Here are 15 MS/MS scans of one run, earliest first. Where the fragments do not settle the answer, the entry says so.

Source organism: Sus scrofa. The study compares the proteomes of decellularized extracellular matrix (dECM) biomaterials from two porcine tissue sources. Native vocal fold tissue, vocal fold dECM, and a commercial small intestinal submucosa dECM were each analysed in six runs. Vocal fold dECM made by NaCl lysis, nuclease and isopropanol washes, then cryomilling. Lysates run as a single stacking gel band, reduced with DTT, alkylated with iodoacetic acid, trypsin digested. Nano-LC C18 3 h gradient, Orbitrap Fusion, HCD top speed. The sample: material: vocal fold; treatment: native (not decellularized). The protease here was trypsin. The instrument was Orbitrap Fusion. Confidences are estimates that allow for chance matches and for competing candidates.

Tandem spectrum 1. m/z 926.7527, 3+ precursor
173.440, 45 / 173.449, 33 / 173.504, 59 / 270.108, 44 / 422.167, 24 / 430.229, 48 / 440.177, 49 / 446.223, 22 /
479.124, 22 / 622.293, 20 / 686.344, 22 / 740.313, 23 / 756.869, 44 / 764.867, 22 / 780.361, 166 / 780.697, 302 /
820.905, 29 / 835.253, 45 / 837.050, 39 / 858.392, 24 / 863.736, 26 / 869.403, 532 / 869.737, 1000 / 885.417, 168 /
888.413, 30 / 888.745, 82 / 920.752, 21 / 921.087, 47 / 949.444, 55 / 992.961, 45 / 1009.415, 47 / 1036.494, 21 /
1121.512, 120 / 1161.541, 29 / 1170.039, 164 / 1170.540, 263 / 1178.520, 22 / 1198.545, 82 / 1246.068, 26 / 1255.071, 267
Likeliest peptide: DGPP[Oxidation]GPP[Oxidation]GSSGAP[Oxidation]GSP[Oxidation]GVSGP[Oxidation]KGDAGQPGEK
P(correct): 40%
Measured neutral mass: 2777.236 Da
Peak labels: y4+ (430.23), y7+ (686.34), y9+ (858.39), y13++ (622.29), y16++ (756.87), y19++ (885.42), y21++ (949.44), y22++ (992.96), y25++ (1121.51), y26++ (1170.04), y27++ (1198.55), y28++ (1255.07), y28+++ (837.05), y29+++ (869.40), y30+++ (888.41), b3+ (270.11), b5+ (440.18), b12+ (1009.42), y28-H2O++ (1246.07), b5-H2O+ (422.17), precursor-H2O+++ (920.75), y29+++ M+1 (869.74), y30+++ M+1 (888.75), precursor-H2O+++ M+1 (921.09), y26++ M+1 (1170.54)

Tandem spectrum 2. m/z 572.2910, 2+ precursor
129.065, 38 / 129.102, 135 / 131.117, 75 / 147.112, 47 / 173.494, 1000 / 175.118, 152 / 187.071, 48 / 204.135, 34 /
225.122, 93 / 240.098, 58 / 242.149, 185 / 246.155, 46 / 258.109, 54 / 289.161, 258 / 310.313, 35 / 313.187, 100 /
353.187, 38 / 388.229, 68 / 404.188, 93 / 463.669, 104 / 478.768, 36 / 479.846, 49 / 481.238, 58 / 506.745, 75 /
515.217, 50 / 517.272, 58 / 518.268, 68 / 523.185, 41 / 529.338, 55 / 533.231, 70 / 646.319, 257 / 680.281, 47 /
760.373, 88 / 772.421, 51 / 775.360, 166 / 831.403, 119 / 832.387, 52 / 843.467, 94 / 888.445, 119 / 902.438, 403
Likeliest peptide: IQAANIEN[Deamidated]NR
P(correct): 95%
Also possible: IQAANIENN[Deamidated]R (5%)
The fragments leave the site open.
Measured neutral mass: 1142.567 Da
Peak labels for the leading candidate: y1+ (175.12), y2+ (289.16), y3+ (404.19), y4+ (533.23), y5+ (646.32), y7+ (831.40), y8+ (902.44), b2+ (242.15), b3+ (313.19), y4-H2O+ (515.22), y9-H2O++ (506.75), b2-NH3+ (225.12), b5-NH3+ (481.24)

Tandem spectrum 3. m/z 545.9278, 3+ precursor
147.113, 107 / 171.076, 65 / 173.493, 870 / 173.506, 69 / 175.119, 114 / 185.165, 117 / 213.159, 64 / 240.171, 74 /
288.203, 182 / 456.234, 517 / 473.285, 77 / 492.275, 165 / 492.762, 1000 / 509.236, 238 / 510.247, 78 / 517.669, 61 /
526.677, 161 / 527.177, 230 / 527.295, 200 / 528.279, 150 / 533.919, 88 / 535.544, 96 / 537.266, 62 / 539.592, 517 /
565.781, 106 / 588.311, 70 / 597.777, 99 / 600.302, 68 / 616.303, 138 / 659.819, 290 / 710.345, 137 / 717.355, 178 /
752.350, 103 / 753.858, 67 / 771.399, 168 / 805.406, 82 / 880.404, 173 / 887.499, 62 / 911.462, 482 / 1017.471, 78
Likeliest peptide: QSTSTLHQEEAFEK picked at isotope +1
P(correct): 99%
Measured neutral mass: 1634.762 Da (M+1 peak)
Peak labels: y1+ (147.11), y6+ (752.35), y7+ (880.40), y8+ (1017.47), y8++ (509.24), y9++ (565.78), y10++ (616.30), y11++ (659.82), y12++ (710.35), y13++ (753.86), b6-H2O+ (600.30), b11-H2O++ (597.78), precursor-H2O+++ (539.59)

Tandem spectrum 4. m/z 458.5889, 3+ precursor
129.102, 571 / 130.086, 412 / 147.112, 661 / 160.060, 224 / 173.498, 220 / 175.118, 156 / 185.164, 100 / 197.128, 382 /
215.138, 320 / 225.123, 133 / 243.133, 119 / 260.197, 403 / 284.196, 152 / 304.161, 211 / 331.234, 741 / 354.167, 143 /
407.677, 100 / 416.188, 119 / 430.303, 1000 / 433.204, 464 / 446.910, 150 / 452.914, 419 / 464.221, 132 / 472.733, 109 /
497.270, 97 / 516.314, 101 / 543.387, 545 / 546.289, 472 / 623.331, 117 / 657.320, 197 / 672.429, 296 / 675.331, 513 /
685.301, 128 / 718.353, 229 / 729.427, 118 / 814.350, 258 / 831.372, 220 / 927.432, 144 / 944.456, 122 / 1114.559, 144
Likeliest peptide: KK[Carboxymethyl]EEEELVALK
P(correct): 65%
Measured neutral mass: 1372.745 Da
Peak labels: y1+ (147.11), y2+ (260.20), y3+ (331.23), y4+ (430.30), y5+ (543.39), y6+ (672.43), y10++ (623.33), b6+ (831.37), b6++ (416.19), b7+ (944.46), b7++ (472.73), b9+ (1114.56), y1-H2O+ (129.10), y1-NH3+ (130.09), b5-NH3+ (685.30), b6-NH3+ (814.35), b6-NH3++ (407.68), b7-NH3+ (927.43), b7-NH3++ (464.22), precursor-NH3+++ (452.91), int. EL-CO (215.14), int. EL-H2O (225.12), int. EL (243.13), int. LVA (284.20)

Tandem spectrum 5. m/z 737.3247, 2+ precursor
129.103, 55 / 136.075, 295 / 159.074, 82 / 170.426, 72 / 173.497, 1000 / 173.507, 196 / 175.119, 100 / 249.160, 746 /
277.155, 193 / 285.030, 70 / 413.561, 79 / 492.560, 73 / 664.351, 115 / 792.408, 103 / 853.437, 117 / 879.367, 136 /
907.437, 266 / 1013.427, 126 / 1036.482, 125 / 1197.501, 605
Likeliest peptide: YIC[Carboxymethyl]EN[Deamidated]QDTISTK
P(correct): 90%
Measured neutral mass: 1472.635 Da
Peak labels: y6+ (664.35), y7+ (792.41), y8+ (907.44), y9+ (1036.48), y10+ (1197.50), b2+ (277.16), y1-H2O+ (129.10), a2+ (249.16), imm Y (136.08)

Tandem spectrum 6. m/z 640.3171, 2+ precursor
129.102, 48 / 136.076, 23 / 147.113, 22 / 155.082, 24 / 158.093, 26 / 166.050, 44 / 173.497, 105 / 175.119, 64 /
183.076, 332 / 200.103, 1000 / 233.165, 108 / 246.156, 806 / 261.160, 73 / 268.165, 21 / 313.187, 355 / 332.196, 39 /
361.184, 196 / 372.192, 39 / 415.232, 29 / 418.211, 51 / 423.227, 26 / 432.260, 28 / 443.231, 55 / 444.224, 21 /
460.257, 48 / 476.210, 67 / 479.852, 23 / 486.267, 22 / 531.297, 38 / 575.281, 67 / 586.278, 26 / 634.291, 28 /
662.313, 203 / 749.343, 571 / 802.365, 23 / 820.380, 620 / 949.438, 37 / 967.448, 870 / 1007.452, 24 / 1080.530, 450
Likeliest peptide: AQIFASSVDN[Deamidated]AR
P(correct): 99%
Protein: Keratin 18 (KRT18, A0A5G2RBD3) | Protein positions: 131-142 | Measured neutral mass: 1278.620 Da
Peak labels: y1+ (175.12), y2+ (246.16), y3+ (361.18), y4+ (476.21), y5+ (575.28), y6+ (662.31), y7+ (749.34), y8+ (820.38), y9+ (967.45), y10+ (1080.53), b2+ (200.10), b3+ (313.19), b4+ (460.26), b5+ (531.30), y1-NH3+ (158.09), y8-H2O+ (802.37), y9-H2O+ (949.44), b2-NH3+ (183.08), b4-NH3+ (443.23), a4+ (432.26), int. IF-CO (233.17), int. IF (261.16), int. IFA (332.20)

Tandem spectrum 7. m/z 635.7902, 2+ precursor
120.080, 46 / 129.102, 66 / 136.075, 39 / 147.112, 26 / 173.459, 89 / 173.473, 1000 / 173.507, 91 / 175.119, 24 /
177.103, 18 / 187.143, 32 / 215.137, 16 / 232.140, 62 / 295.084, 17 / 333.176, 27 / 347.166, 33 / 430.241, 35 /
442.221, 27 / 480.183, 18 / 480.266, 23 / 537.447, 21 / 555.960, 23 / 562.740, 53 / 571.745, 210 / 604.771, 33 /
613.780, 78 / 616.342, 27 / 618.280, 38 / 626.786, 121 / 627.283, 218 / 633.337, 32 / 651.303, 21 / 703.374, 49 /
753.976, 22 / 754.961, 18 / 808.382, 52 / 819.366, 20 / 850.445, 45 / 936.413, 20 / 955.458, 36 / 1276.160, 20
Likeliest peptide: TGTC[Carboxymethyl]FSGLVN[Deamidated]GR
P(correct): 90%
Measured neutral mass: 1269.566 Da
Peak labels: y1+ (175.12), y2+ (232.14), y3+ (347.17), y6+ (616.34), y7+ (703.37), y8+ (850.45), precursor-H2O++ (626.79), precursor-NH3++ (627.28), imm F (120.08)

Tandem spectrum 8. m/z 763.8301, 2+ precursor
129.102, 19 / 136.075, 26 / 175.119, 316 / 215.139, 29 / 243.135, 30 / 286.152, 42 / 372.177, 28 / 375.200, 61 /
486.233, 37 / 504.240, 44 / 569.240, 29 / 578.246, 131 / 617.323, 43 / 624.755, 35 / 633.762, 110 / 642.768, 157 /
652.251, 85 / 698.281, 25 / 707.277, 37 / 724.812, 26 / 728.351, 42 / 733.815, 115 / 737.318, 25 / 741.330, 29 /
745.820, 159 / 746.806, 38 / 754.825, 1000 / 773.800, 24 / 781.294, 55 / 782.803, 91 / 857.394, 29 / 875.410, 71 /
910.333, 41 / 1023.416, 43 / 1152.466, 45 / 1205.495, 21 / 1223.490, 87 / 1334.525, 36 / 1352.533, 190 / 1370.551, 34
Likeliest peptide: IEELEEEIEAER, carrying a calcium ion in place of two protons (+37.947 Da) at an undetermined site
P(correct): 45%
Also possible: IEELEEELEAER and a calcium ion in place of two protons (+37.947 Da), position not fixed by the fragments (45%)
Leucine and isoleucine cannot be told apart here.
Measured neutral mass: 1525.646 Da
Peak labels for the leading candidate: y1+ (175.12), y3+ (375.20), y4+ (504.24), y5+ (617.32), y7+ (875.41), y9++ (578.25), y10++ (642.77), y11++ (707.28), b2+ (243.14), b3+ (372.18), b5+ (652.25), b6+ (781.29), b7+ (910.33), b8+ (1023.42), b9+ (1152.47), b10+ (1223.49), b11+ (1352.53), y2-H2O+ (286.15), y4-H2O+ (486.23), y6-H2O+ (728.35), y7-H2O+ (857.39), y9-H2O++ (569.24), y10-H2O++ (633.76), y11-H2O++ (698.28), b10-H2O+ (1205.50), b11-H2O+ (1334.53), a2+ (215.14), precursor-H2O++ (754.83)

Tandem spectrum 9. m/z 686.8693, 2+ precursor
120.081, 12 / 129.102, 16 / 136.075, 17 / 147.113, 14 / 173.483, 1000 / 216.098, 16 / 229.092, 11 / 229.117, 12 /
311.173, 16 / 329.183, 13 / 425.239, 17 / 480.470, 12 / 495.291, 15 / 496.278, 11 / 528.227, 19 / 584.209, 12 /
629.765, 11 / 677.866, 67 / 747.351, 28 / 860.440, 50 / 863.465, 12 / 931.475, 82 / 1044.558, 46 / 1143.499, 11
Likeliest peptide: QSILAIQN[Deamidated]EVEK
P(correct): 85%
Also possible: QSILAIQ[Deamidated]NEVEK (15%)
The fragments leave the site open.
Protein: Actinin alpha 2 (ACTN2, A0A8D1QD64) | Protein positions: 573-584 | Measured neutral mass: 1371.724 Da
Peak labels for the leading candidate: y1+ (147.11), y6+ (747.35), y7+ (860.44), y8+ (931.48), y9+ (1044.56), b2+ (216.10), b3+ (329.18), y1-H2O+ (129.10), b3-H2O+ (311.17), b4-NH3+ (425.24), b5-H2O+ (495.29), b5-NH3+ (496.28), precursor-H2O++ (677.87)

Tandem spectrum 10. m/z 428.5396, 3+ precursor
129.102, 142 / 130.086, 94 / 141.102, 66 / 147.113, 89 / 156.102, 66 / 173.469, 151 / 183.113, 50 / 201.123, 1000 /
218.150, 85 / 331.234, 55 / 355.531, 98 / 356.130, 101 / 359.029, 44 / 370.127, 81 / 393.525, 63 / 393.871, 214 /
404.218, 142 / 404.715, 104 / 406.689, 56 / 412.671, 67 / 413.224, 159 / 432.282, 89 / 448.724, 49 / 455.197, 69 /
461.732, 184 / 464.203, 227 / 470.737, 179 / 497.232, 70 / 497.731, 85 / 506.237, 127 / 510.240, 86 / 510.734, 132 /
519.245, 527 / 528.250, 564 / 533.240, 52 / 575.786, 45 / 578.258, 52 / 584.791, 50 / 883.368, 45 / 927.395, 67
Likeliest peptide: DIDDLELTLAK, carrying a calcium ion in place of two protons (+37.947 Da) at an undetermined site
P(correct): 90%
Measured neutral mass: 1282.597 Da
Peak labels: y1+ (147.11), y2+ (218.15), y3+ (331.23), y4+ (432.28), y7++ (413.22), y8++ (470.74), y9++ (528.25), y10++ (584.79), y1-H2O+ (129.10), y1-NH3+ (130.09), y7-H2O++ (404.22), y7-NH3++ (404.72), y8-H2O++ (461.73), y9-H2O++ (519.25), y10-H2O++ (575.79), a2+ (201.12)

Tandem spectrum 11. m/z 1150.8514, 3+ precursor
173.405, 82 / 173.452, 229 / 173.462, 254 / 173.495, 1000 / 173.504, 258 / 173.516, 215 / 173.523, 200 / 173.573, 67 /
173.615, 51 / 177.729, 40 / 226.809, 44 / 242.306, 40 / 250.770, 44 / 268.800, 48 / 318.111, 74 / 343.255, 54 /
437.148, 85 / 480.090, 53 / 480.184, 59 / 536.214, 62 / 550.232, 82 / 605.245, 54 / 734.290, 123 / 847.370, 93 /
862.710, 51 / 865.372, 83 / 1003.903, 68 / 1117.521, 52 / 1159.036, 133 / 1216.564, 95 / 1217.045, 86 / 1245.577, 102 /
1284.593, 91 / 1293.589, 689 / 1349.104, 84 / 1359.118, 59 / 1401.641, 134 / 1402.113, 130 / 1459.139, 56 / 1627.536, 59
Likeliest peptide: VGC[Carboxymethyl]FALSEPGN[Deamidated]GSDAGAAATTAQADHDSWVLSGTK
P(correct): 50%
Measured neutral mass: 3449.532 Da
Peak labels: y24++ (1159.04), y25++ (1216.56), y27++ (1293.59), y29++ (1401.64), b3+ (318.11), b5+ (536.21), b8+ (865.37), y27-H2O++ (1284.59), y28-H2O++ (1349.10), b8-H2O+ (847.37), int. GC[Carboxymethyl]FA (437.15)

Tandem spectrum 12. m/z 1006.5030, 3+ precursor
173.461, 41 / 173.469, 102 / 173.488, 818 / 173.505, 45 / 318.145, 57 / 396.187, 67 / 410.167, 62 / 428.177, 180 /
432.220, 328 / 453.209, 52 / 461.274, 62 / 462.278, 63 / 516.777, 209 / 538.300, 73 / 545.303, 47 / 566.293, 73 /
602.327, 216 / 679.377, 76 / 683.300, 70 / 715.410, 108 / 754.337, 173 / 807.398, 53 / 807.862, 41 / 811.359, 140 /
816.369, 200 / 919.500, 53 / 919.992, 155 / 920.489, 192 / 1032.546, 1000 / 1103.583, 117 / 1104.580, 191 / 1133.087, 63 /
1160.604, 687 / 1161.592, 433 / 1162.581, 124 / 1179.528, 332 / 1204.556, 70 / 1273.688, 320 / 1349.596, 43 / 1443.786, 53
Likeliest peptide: GPSGEPGTAGPP[Oxidation]GTP[Oxidation]GPQGILGAP[Oxidation]GFLGLP[Oxidation]GSR
P(correct): 70%
Measured neutral mass: 3016.487 Da
Peak labels: y4+ (432.22), y5+ (545.30), y6+ (602.33), y7+ (715.41), y9+ (919.50), y10+ (1032.55), y10++ (516.78), y11+ (1103.58), y12+ (1160.60), y13+ (1273.69), y15+ (1443.79), y19++ (919.99), b5+ (428.18), b8+ (683.30), b9+ (754.34), b10+ (811.36), b14+ (1179.53), b16+ (1349.60), b5-H2O+ (410.17), int. P[Oxidation]GF (318.15), int. P[Oxidation]GPQ (396.19), int. P[Oxidation]GPQG (453.21), int. P[Oxidation]GPQGI (566.29), y19++ M+1 (920.49)

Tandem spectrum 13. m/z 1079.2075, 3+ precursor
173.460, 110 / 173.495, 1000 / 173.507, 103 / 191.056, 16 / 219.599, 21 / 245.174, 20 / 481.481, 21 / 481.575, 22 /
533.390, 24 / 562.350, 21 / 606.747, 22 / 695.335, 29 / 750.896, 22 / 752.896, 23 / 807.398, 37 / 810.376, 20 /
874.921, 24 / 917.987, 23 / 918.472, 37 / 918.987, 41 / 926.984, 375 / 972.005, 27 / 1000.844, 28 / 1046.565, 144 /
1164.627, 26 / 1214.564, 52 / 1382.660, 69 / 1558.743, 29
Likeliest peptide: SPNPEGINIYEPAPPTGPTQQPLETLGNFR picked at isotope +1
P(correct): 60%
Measured neutral mass: 3234.601 Da (M+1 peak)
Peak labels: y9+ (1046.57), y13++ (750.90), y17++ (926.98), b7+ (695.34), b11+ (1214.56), b13+ (1382.66), y17-H2O++ (917.99), y17-NH3++ (918.47), b15-H2O+ (1558.74)

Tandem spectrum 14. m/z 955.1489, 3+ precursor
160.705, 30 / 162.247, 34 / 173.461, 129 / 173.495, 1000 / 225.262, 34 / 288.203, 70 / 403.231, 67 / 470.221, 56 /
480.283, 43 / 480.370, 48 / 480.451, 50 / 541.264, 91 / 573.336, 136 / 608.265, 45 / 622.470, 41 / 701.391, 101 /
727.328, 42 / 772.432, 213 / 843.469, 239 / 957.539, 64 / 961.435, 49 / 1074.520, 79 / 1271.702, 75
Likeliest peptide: GEP[Oxidation]GLAGESFLGSSSSISEVLAAQGLDLR
P(correct): 35%
Measured neutral mass: 2862.425 Da
Peak labels: y2+ (288.20), y3+ (403.23), y5+ (573.34), y6+ (701.39), y7+ (772.43), y8+ (843.47), y12+ (1271.70), b5+ (470.22), b6+ (541.26), b8+ (727.33), b10+ (961.44), b11+ (1074.52)

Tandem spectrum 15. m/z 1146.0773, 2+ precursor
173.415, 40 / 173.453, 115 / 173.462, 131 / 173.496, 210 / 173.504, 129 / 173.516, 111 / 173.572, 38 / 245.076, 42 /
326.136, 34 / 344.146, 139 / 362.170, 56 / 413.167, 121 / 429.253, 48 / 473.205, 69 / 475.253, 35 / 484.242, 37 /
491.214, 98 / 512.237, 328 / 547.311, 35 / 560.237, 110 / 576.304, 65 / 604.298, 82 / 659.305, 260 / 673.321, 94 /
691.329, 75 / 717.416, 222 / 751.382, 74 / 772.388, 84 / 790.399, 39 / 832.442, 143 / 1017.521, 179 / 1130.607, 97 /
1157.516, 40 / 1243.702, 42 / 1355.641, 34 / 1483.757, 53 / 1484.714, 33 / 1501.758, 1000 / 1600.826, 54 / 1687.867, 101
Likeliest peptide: EDVFLSVPC[Carboxymethyl]ILGQN[Deamidated]GISDVVK
P(correct): 99%
Measured neutral mass: 2290.140 Da
Peak labels: y5+ (547.31), y7+ (717.42), y8+ (832.44), y10+ (1017.52), y11+ (1130.61), y14+ (1501.76), y14++ (751.38), y15+ (1600.83), y16+ (1687.87), b2+ (245.08), b3+ (344.15), b4+ (491.21), b5+ (604.30), b6+ (691.33), b7+ (790.40), y14-H2O+ (1483.76), b3-H2O+ (326.14), b4-H2O+ (473.21), b6-H2O+ (673.32), b7-H2O+ (772.39), a5+ (576.30), int. DVF (362.17), int. DVFL (475.25)